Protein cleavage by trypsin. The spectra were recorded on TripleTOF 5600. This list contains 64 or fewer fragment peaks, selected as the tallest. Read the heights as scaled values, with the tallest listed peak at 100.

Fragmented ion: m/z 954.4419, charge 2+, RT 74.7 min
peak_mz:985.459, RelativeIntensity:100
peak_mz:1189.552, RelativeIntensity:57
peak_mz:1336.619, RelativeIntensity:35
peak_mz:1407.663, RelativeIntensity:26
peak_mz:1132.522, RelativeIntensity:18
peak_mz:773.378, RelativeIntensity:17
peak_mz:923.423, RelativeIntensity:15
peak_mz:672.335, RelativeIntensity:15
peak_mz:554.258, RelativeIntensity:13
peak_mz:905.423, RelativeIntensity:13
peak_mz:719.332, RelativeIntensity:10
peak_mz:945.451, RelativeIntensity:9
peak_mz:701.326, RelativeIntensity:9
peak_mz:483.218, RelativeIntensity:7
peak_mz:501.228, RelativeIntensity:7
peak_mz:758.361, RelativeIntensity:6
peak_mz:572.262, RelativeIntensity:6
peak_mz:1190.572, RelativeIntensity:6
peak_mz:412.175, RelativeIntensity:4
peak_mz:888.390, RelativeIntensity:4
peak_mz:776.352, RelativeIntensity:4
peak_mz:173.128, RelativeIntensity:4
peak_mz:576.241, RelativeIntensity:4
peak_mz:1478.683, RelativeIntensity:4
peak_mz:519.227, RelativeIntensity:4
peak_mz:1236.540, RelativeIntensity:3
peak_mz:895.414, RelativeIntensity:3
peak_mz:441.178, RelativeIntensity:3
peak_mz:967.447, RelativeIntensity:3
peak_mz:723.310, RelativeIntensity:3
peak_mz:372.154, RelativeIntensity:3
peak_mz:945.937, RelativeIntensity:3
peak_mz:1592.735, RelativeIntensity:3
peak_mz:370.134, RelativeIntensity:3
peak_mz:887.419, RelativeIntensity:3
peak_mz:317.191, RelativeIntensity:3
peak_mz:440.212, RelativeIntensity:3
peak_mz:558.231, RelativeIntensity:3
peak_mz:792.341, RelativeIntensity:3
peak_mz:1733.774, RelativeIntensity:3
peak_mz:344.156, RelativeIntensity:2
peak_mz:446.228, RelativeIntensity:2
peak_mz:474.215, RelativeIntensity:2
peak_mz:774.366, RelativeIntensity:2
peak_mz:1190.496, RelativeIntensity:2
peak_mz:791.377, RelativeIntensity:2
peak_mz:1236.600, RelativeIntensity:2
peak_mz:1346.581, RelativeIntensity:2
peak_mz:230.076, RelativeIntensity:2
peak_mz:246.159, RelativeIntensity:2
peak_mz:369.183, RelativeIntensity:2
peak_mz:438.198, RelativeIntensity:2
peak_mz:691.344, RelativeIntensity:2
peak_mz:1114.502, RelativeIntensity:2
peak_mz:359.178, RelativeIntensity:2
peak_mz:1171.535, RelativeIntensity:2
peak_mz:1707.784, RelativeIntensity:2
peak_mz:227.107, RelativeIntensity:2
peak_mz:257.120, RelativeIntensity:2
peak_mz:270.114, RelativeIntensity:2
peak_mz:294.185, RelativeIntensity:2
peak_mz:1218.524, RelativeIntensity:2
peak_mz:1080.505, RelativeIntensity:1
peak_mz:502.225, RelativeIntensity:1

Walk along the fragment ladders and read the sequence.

Given a precursor m/z of 954.4419 and a charge of 2+, the neutral mass equals 1906.869 Da.

y ions: C-terminus first, starting mass water plus a proton (19.018):
y2 246.159: +227.141 = maybe A + R, or L/I + N, or Q + V; order not shown
y3 317.191: +71.032 = A
y4 446.228: +129.037 = E
y6 672.335: +226.107 = maybe E + P; order not shown
y7 773.378: +101.043 = T
y8 888.390: +115.012 = D
y9 985.459: +97.069 = P
y10 1132.522: +147.063 = F
y11 1189.552: +57.030 = G
y12 1336.619: +147.067 = F
y13 1407.663: +71.044 = A
y14 1478.683: +71.020 = A
y? 1592.735: +114.052 = a mass that would fit N, or G + G
What remains between the final y ion and the whole peptide (MH+)? 315.14 = maybe E + W; order not shown

b ions: N-terminus first, starting mass one proton (1.007):
b? 501.228: +500.221 = a gap, not read here
b? 572.262: +71.034 = A
b? 719.332: +147.070 = F
b? 776.352: +57.020 = G
b? 923.423: +147.071 = F
b? 1236.540: +313.117 = a gap, not read here

From these steps alone: {315.14}{114.052}AAFGFPDT{226.107}EA{227.141}.

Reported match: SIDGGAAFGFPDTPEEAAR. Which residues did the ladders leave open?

315.14: SID, 315.143 by calculation
114.052: GG, 114.043 by calculation
226.107: PE, 226.095 by calculation
227.141: AR, 227.138 by calculation
Peptide mass: 1906.870 Da (calculated).

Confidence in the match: confident
Peak identities: 246.159 -> y2+, 317.191 -> y3+, 446.228 -> y4+, 672.335 -> y6+, 773.378 -> y7+, 888.390 -> y8+, 985.459 -> y9+, 1132.522 -> y10+, 1189.552 -> y11+, 1336.619 -> y12+, 1407.663 -> y13+, 1478.683 -> y14+, 1592.735 -> y16+, 1707.784 -> y17+, 501.228 -> b6+, 572.262 -> b7+, 719.332 -> b8+, 776.352 -> b9+, 923.423 -> b10+, 1236.540 -> b13+, 1733.774 -> b18+, 967.447 -> y9-H2O+, 1114.502 -> y10-H2O+, 1171.535 -> y11-H2O+, 412.175 -> b5-H2O+, 483.218 -> b6-H2O+, 554.258 -> b7-H2O+, 701.326 -> b8-H2O+, 758.361 -> b9-H2O+, 905.423 -> b10-H2O+, 1218.524 -> b13-H2O+, 173.128 -> a2+, 945.451 -> prec-H2O++, 945.937 -> prec-NH3++, 230.076 -> internal DGG